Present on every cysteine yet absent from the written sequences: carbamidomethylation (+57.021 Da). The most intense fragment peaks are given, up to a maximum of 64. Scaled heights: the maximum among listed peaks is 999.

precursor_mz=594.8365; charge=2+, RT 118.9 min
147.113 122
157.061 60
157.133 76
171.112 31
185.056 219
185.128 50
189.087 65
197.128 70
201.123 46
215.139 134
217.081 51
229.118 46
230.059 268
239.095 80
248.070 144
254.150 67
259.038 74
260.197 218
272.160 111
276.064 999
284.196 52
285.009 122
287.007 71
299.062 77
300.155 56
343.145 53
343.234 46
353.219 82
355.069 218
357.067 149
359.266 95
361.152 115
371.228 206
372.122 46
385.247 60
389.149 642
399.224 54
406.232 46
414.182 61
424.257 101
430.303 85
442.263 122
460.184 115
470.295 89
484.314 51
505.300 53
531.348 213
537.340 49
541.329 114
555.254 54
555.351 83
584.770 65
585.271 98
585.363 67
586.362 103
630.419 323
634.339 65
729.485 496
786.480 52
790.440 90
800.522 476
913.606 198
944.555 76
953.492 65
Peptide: CDLAVVTAVLK
P(correct): 70%
Other contenders: CDLAVVTAVIK (25%)
The I/L forms fit the peaks equally well.
Observed mass: 1187.658 Da
Interpreted peaks (top candidate):
mz,ion
147.113,y1
157.133,LA-CO internal
171.112,AV internal
185.128,LA internal
201.123,VT internal
229.118,DL internal
248.070,a2
254.150,VTA-H2O internal
260.197,y2
272.160,VTA internal
276.064,b2
284.196,LAV internal
300.155,DLA internal
359.266,y3
361.152,a3
371.228,AVVT internal
385.247,TAVL internal
389.149,b3
399.224,DLAV internal
430.303,y4
460.184,b4
531.348,y5
630.419,y6
729.485,y7
800.522,y8
913.606,y9

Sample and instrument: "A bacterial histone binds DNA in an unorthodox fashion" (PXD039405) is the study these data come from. Peptides were generated by digestion with trypsin. How were the ions fragmented? By HCD.